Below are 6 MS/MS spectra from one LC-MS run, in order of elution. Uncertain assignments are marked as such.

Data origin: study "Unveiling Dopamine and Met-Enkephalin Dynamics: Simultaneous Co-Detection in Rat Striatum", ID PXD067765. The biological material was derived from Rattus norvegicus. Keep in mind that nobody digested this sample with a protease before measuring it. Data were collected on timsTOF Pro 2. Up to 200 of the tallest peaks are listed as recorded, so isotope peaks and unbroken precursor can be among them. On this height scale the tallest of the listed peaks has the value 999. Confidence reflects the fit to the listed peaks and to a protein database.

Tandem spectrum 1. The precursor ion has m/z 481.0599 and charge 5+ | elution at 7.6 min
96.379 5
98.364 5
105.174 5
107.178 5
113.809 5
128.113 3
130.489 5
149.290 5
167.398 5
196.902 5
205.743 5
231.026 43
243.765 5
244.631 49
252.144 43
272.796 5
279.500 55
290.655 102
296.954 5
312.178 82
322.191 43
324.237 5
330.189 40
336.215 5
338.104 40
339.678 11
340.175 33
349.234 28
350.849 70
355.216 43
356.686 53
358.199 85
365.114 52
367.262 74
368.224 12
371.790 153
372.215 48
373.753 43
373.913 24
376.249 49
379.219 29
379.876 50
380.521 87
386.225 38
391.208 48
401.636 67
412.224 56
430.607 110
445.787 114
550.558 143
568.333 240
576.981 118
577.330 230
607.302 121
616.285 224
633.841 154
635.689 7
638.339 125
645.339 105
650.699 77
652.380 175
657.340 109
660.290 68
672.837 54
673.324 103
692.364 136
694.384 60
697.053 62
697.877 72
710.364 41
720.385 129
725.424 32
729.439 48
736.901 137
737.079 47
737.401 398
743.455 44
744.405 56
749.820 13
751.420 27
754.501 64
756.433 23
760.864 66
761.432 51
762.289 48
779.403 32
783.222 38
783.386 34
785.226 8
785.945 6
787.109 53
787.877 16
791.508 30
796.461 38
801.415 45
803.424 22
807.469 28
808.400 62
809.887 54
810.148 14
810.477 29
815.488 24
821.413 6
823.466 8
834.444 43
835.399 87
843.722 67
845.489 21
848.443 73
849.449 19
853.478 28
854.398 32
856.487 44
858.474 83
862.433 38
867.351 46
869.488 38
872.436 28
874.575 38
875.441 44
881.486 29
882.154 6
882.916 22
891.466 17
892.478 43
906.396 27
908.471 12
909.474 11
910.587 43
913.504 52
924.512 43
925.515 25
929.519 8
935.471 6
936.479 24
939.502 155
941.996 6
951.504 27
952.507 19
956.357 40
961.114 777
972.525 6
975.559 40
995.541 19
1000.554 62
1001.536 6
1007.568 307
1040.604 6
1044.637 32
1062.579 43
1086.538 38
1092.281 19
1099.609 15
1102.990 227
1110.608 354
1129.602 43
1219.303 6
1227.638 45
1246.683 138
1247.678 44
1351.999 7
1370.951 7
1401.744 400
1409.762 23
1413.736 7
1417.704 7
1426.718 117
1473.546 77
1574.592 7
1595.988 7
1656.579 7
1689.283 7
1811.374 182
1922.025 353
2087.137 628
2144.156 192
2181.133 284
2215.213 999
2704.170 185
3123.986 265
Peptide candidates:
1. GEKSRDKKAHEKVTERRPLH (90%)
Chemical formula: C101H173N37O31; Explained intensity: 28%; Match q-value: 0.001; Precursor neutral mass: 2400.263 Da
Peaks accounted for:
ion	m/z
y6	807.469
y8	1007.568
y9++	568.333
y9+++	379.219
y11	1401.744
y12++	736.901
y17	2087.137
y18	2215.213
b6	673.324
b7	801.415
b8	929.519
b9	1000.554
b10+++	379.876
b11++	633.841
b12++	697.877
b15++	862.433
y7-NH3	891.466
y10-H2O	1246.683
y11-H2O++	692.364
y14-NH3++	856.487
y15-H2O++	913.504
y18-NH3++	1099.609
b7-H2O	783.386
y10-H2O 13C	1247.678

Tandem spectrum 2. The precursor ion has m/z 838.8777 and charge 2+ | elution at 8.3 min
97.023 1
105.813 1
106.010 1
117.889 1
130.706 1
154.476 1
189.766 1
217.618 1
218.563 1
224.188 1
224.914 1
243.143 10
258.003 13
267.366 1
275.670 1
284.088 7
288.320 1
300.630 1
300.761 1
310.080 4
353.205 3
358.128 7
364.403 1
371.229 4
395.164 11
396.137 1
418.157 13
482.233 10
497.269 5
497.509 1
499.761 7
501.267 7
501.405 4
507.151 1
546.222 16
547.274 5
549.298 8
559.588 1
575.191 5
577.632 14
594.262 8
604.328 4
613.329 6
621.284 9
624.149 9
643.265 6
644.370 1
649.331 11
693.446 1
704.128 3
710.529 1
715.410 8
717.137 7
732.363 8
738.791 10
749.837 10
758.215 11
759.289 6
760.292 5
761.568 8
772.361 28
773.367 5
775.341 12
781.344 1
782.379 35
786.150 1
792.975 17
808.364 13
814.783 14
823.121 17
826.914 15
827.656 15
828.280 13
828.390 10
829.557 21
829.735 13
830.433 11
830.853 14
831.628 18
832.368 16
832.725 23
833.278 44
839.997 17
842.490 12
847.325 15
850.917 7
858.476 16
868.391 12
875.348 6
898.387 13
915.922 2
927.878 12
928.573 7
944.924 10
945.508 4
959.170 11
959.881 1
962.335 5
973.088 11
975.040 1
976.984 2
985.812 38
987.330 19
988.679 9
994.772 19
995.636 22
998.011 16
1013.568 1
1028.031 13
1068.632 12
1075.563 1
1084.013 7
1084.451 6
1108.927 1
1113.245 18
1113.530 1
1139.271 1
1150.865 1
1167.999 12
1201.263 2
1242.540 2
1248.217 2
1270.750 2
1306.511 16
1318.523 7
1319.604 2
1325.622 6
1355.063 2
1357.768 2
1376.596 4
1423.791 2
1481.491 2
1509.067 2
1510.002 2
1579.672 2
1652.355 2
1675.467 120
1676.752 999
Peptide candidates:
1. KNKESKDPADETEAD (60%)
Precursor neutral mass: 1675.741 Da
Peaks accounted for:
ion	m/z
y8	847.325
y9	962.335
y12	1306.511
b2	243.143
b3	371.229
b6	715.410
b7	830.433
b9++	499.761
b10	1113.530
b14++	772.361
y5-H2O	546.222
b12-H2O	1325.622
p	1676.752

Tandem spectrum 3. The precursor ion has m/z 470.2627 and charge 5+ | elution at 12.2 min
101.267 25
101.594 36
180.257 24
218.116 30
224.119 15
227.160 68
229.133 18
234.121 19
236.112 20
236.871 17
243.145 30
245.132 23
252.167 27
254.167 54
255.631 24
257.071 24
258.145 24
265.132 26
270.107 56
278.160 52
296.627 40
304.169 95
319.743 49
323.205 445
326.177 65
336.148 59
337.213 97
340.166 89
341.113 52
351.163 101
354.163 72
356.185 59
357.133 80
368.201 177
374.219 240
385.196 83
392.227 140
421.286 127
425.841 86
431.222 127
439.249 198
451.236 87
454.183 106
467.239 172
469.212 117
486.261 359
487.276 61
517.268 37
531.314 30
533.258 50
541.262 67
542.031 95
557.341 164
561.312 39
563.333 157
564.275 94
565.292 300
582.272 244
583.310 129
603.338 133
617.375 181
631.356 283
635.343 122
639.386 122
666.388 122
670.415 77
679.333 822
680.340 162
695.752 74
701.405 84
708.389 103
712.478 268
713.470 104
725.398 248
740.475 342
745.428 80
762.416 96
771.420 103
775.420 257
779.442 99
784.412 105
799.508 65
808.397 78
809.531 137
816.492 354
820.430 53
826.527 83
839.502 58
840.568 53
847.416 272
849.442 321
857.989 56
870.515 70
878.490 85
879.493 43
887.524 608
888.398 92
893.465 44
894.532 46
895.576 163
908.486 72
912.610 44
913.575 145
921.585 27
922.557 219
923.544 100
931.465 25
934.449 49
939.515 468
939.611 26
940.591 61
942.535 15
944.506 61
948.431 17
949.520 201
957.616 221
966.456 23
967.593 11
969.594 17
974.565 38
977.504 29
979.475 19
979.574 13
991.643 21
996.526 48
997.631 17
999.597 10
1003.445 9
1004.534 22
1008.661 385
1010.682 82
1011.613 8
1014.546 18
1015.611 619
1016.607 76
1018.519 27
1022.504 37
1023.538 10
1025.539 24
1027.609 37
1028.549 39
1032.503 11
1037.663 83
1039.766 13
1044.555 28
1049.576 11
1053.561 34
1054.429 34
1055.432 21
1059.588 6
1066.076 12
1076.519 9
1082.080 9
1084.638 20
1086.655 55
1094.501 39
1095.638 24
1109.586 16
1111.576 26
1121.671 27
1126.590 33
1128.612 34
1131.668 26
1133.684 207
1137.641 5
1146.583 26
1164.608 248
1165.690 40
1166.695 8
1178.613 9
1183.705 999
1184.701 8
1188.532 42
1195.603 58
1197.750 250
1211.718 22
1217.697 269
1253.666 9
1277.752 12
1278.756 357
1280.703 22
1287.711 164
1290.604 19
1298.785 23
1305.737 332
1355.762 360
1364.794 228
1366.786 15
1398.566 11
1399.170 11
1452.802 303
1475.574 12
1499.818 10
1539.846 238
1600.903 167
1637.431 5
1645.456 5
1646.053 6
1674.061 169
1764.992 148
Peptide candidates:
1. AANKTPPKSPGDPAKAAKRLSLE (99%)
Chemical formula: C102H175N31O32; Explained intensity: 31%; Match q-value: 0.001; Protein: Tubulin polymerization-promoting protein (Tppp, D3ZQL7); Precursor neutral mass: 2346.277 Da
Peaks accounted for:
ion	m/z
y5	617.375
y6	745.428
y7	816.492
y8	887.524
y9	1015.611
y10	1086.655
y11	1183.705
y13	1355.762
y14	1452.802
y15	1539.846
y17	1764.992
b5	486.261
b6	583.310
b11	1049.576
b12	1164.608
y8-NH3	870.515
y9-H2O	997.631
y11-H2O	1165.690
y12-H2O	1280.703
b4-NH3	368.201
b6-H2O	565.292
b9-NH3	878.490
b9-H2O++	439.249
b10-H2O	974.565
b12-H2O	1146.583
a3	229.133
internal-PGD	270.107
internal-PPK	323.205
internal-SPGD	357.133
b9-NH3 13C	879.493
y9 13C	1016.607
y11-H2O 13C	1166.695
y11 13C	1184.701

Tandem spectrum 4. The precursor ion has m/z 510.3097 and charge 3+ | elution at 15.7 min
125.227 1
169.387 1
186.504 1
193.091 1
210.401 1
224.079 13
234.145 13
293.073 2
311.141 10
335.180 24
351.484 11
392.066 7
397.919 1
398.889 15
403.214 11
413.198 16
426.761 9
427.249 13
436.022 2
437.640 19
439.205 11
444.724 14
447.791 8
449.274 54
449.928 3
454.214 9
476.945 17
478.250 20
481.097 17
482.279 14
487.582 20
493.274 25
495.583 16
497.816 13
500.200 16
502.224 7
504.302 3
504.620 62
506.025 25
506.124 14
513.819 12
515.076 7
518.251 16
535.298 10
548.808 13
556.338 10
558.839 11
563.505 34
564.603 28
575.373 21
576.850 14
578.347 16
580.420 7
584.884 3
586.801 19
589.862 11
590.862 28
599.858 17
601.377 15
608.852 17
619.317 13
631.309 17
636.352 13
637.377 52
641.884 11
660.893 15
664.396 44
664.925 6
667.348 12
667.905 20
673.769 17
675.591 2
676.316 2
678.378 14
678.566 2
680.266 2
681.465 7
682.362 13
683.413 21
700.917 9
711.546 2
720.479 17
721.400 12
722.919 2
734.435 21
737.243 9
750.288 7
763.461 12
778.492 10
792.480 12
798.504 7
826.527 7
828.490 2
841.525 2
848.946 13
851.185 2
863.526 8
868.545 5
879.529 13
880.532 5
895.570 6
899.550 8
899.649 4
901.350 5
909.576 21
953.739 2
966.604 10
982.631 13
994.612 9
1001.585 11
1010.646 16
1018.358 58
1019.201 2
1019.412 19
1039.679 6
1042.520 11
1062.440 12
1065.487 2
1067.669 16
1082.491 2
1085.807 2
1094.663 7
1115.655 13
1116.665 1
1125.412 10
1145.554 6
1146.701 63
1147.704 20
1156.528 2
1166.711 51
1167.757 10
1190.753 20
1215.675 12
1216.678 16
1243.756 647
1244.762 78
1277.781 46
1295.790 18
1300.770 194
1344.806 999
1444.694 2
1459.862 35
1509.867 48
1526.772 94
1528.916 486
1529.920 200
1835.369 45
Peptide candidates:
1. AITPKRLLTSITSK (90%)
Chemical formula: C68H125N19O20; Explained intensity: 59%; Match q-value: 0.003; Precursor neutral mass: 1527.907 Da
Peaks accounted for:
ion	m/z
y2	234.145
y5	535.298
y6	636.352
y10	1146.701
y11	1243.756
y12	1344.806
b9	994.612
b9++	497.816
b12	1295.790
y6-NH3	619.317
y9-NH3	1001.585
y12-NH3++	664.396
b7-NH3	763.461
b12-H2O	1277.781
b13-NH3++	683.413
p-H2O+++	504.302
p	1528.916
internal-TSIT	403.214
y10 13C	1147.704
y11 13C	1244.762
p 13C	1529.920

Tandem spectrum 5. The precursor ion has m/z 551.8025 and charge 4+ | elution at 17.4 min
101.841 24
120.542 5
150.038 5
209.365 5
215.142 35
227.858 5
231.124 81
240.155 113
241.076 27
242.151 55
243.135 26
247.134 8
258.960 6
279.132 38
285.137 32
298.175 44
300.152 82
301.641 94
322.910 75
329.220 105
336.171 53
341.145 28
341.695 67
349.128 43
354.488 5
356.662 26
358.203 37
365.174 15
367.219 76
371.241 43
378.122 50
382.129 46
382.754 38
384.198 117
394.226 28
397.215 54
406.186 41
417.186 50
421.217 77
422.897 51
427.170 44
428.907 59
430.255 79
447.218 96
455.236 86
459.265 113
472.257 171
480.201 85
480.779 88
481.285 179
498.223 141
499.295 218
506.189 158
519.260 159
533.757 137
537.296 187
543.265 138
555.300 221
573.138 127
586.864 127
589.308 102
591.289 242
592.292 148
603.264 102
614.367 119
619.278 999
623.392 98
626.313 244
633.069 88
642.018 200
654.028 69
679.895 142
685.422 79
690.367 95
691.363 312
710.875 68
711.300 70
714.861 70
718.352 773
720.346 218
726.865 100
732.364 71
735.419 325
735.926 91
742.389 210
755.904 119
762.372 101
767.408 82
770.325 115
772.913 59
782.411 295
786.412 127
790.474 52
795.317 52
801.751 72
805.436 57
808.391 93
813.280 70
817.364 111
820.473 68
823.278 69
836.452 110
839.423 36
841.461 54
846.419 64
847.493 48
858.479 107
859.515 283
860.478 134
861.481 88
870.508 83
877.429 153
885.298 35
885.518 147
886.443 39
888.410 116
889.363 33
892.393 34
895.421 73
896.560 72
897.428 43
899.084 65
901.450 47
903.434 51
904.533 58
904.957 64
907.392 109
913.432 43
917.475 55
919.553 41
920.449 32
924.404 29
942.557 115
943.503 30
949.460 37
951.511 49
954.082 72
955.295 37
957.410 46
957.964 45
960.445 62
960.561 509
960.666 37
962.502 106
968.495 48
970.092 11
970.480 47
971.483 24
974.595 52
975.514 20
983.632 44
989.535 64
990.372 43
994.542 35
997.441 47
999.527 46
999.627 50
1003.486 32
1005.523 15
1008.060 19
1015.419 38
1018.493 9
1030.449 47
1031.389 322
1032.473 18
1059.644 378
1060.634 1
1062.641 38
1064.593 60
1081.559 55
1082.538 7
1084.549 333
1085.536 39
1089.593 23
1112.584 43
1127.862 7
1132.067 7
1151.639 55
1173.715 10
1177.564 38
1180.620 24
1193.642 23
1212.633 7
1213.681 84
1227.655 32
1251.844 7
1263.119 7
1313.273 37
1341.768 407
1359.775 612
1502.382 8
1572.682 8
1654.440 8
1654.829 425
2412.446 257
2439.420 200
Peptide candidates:
1. M[Oxidation]DRSLVQGELVTASKAIIEK (90%)
Chemical formula: C94H166N26O32S; Explained intensity: 32%; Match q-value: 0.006; Protein: Alpha-adducin (Add1, Q63028); Precursor neutral mass: 2203.181 Da
Peaks accounted for:
ion	m/z
y8	859.515
y8++	430.255
y9	960.561
y9++	480.779
y10	1059.644
y11++	586.864
y13++	679.895
b4	506.189
b5	619.278
b6	718.352
b7	846.419
b8	903.434
b9	1032.473
y9-H2O	942.557
y9-NH3	943.503
y9-NH3++	472.257
y13-NH3	1341.768
y14-NH3++	735.419
y16-NH3++	841.461
b5-NH3++	301.641
b7-CH4SO	782.411
b8-CH4SO	839.423
b9-NH3	1015.419
b10-CH4SO	1081.559
b11-CH4SO	1180.620
a5	591.289
internal-GEL	300.152
internal-ASKA	358.203
a5 13C	592.292
y14-NH3++ 13C	735.926
y10 13C	1060.634

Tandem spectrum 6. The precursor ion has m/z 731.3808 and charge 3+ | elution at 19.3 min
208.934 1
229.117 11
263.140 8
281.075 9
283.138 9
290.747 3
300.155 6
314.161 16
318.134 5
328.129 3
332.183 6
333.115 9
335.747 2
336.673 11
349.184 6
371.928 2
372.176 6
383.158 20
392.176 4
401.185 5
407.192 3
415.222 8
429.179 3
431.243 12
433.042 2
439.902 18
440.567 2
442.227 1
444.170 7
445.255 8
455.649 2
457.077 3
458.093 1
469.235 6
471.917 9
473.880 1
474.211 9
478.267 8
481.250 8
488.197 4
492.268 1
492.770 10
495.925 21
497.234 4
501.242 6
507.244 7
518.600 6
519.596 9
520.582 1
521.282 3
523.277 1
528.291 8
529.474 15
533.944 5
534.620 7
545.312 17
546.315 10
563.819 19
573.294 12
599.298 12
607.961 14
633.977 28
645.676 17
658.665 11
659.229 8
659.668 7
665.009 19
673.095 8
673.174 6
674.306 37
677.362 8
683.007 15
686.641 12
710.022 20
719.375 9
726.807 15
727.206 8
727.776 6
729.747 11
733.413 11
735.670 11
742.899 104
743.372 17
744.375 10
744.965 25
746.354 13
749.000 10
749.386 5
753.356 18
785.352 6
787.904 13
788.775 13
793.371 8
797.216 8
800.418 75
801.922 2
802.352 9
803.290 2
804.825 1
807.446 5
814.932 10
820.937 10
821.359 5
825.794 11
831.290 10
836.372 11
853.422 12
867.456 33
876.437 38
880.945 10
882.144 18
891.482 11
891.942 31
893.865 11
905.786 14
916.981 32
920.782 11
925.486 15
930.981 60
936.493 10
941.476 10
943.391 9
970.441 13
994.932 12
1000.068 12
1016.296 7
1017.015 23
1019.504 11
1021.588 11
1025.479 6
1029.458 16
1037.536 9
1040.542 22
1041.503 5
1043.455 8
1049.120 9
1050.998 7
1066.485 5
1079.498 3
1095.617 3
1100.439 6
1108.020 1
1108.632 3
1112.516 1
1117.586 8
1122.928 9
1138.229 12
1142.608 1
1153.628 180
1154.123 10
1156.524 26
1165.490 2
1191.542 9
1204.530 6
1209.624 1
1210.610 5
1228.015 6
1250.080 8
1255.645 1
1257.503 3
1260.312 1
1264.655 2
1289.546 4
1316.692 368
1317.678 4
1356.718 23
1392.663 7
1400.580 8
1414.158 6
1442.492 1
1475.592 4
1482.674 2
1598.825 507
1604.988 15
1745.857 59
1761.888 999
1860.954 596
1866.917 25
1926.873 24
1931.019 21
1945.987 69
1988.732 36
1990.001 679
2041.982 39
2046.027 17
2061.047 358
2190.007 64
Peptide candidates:
1. RGRLDSGQLGLYPANYVEAI (90%)
Chemical formula: C97H154N28O30; Explained intensity: 69%; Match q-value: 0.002; Protein: Protein kinase C and casein kinase substrate in neurons protein 1 (Pacsin1, Q9Z0W5); Precursor neutral mass: 2191.121 Da
Peaks accounted for:
ion	m/z
y3	332.183
y4	431.243
y8	876.437
b9++	492.268
b10	1040.542
b11	1153.628
b12	1316.692
b14++	742.899
b15	1598.825
b16	1761.888
b17	1860.954
b17++	930.981
b18	1990.001
b19	2061.047
b8-NH3	853.422
internal-LD	229.117
internal-YV	263.140
internal-PAN	283.138
internal-VEA	300.155
internal-YVE	392.176
internal-PANYVE	674.306
b12 13C	1317.678